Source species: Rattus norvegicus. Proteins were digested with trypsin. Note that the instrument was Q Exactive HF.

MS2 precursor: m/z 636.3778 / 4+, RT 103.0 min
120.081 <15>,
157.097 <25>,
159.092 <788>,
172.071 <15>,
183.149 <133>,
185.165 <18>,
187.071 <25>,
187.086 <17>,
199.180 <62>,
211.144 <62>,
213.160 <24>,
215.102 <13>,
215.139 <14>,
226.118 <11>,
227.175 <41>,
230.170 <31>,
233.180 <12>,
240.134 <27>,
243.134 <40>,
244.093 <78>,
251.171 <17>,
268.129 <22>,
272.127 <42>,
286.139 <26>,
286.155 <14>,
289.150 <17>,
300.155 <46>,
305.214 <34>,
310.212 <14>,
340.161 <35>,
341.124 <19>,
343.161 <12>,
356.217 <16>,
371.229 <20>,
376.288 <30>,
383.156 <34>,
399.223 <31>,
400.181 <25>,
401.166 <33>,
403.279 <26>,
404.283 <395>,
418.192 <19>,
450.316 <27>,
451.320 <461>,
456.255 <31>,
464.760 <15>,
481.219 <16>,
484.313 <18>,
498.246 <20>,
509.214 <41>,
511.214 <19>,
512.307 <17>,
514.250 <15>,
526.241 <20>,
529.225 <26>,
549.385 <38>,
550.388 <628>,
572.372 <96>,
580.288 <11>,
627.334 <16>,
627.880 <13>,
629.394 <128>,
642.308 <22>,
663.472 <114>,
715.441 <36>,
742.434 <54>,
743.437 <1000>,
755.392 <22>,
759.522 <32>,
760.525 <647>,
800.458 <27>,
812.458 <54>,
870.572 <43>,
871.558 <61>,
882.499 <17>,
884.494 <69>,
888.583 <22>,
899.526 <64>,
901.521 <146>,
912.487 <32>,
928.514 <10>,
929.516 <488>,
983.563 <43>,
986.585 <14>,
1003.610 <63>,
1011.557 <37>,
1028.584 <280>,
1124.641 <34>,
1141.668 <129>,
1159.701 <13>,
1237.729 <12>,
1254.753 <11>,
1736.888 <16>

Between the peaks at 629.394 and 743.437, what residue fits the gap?
The gap comes to 114.043. The residue that fits is asparagine (N), residue mass 114.043.

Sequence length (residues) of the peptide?
It contains 18 residues.

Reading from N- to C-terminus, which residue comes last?
It is lysine (K).

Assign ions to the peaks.
y(1) +K(tmtpro) (451.320) | y(2) +V (550.388) | y(3) +I (663.472) | y(4) +P (760.525) | y(5) +Q (888.583) | y(6) +D (1003.610) | y(8) +GV (1159.701) | b(1) +(tmtpro)-V (404.283) | b(3) +PA (572.372) | b(4) +G (629.394) | b(5) +N (743.437) | b(6) +W (929.516) | b(7) +V (1028.584) | b(8) +L (1141.668) | b(9) +I (1254.753) | y(5)-NH3 (871.558) | y(6)-NH3 (986.585) | b(6)-NH3 (912.487) | b(7)-NH3 (1011.557) | b(8)-NH3 (1124.641) | b(9)-NH3 (1237.729) | a(1) (376.288) | a(5) (715.441) | a(6) (901.521) | internal GV (157.097) | internal GN (172.071) | internal PI-CO (183.149) | internal VL-CO (185.165) | internal EG (187.071) | internal LI-CO (199.180) | internal PI (211.144) | internal VL (213.160) | internal VD (215.102) | internal IE-CO (215.139) | internal QP (226.118) | internal LI (227.175) | internal IE (243.134) | internal DQ (244.093) | internal EGV-H2O (268.129) | internal EGV (286.139) | internal WV (286.155) | internal IEG (300.155) | internal PIV (310.212) | internal PAGN (340.161) | internal VDQ (343.161) | internal LIE (356.217) | internal IEGV (399.223) | internal GVDQ (400.181) | internal EGVD (401.166) | internal PAGNW (526.241) | immonium W (159.092) | cleaved tag (305.214)

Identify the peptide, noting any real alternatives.
(tmtpro)-VPAGNWVLIEGVDQPIVK(tmtpro) (0.99)

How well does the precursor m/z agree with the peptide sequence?
Calc. m/z 636.3777, error +0.2 ppm.

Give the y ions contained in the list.
y1, y2, y3, y4, y5, y6 and y8.